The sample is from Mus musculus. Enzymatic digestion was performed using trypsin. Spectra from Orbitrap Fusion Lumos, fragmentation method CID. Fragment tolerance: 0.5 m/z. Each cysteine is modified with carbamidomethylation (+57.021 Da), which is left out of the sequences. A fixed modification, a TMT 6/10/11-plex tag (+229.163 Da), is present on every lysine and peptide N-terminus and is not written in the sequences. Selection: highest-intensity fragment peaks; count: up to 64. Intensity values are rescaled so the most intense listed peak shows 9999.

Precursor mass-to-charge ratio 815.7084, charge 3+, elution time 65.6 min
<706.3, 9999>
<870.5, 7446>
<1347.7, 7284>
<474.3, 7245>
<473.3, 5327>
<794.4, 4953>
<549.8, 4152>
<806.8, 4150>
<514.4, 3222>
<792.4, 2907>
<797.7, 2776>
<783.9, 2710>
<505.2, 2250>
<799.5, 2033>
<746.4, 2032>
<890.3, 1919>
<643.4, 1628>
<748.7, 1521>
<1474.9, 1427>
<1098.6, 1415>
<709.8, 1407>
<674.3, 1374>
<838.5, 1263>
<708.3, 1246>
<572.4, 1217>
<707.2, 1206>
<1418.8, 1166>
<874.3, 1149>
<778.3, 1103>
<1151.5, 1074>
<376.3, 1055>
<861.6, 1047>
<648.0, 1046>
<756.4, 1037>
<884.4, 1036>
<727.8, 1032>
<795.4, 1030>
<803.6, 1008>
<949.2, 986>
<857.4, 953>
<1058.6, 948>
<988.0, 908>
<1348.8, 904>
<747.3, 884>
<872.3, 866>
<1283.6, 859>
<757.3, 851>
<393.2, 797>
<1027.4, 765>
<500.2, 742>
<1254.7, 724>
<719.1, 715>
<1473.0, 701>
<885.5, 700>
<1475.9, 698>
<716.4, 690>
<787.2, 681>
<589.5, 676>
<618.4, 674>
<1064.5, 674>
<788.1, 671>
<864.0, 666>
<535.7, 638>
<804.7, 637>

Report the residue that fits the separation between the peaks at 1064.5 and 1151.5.
The match is serine (S): gap 87.0, residue mass 87.0.

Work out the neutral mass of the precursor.
First m/z − 1.00728, then × 3: 2444.103 Da.

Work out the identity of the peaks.
- 514.4: b7++
- 549.8: b8++
- 572.4: y4+
- 589.5: b9-H2O++
- 648.0: b10++
- 674.3: y11++
- 706.3: b4+
- 707.2: b4+ M+1
- 709.8: y12++
- 748.7: b12++
- 778.3: y13++
- 803.6: b5+
- 804.7: b5+ M+1
- 861.6: y15-H2O++
- 864.0: b14++
- 870.5: y15++
- 890.3: b6+
- 1027.4: b7+
- 1064.5: y8+
- 1098.6: b8+
- 1151.5: y9+
- 1347.7: y11+
- 1348.8: y11+ M+1
- 1418.8: y12+

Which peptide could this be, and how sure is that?
EMTDPSHAPVSDMVM[Oxidation]FSYR - 95%

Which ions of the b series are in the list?
b4, b5, b6, b7, b8, b10, b12 and b14.